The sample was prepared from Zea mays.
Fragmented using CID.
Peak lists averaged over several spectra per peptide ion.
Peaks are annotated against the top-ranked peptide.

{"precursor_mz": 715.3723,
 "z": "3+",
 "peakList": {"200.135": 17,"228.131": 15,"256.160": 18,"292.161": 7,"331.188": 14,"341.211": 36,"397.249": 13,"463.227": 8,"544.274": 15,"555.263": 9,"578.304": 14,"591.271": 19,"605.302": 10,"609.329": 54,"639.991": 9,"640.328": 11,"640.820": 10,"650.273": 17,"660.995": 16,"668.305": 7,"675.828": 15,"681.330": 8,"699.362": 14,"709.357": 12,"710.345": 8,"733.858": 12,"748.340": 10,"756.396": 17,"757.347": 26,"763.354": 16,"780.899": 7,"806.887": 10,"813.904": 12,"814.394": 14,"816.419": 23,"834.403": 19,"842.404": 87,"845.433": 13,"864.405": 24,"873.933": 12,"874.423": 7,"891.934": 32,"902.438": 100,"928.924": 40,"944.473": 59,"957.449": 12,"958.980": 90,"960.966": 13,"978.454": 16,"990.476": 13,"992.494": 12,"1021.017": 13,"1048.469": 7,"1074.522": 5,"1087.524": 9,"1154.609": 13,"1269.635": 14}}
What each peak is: 200.135: a2, 228.131: b2, 292.161: internal YK, 341.211: b3, 397.249: y3, 463.227: internal PDLH, 544.274: b10++, 609.329: y5, 699.362: y12++, 709.357: precursor-H2O+++, 756.396: y6, 780.899: y13++, 816.419: y14++, 873.933: y15++, 874.423: b16++, 902.438: y16++, 944.473: y8, 958.980: y17++, 990.476: b9, 1087.524: b10, 1154.609: y10, 1269.635: y11
Assignment: NLIGDAYKDPITSFPDLHK
Confidence: very strong, 99%
Elemental formula: C98H150N24O30
Monoisotopic mass: 2143.0950 Da
Intensity explained: 49%
Residues the ladder does not order: N1-L2, T12-S13, P15-D16, L17-K19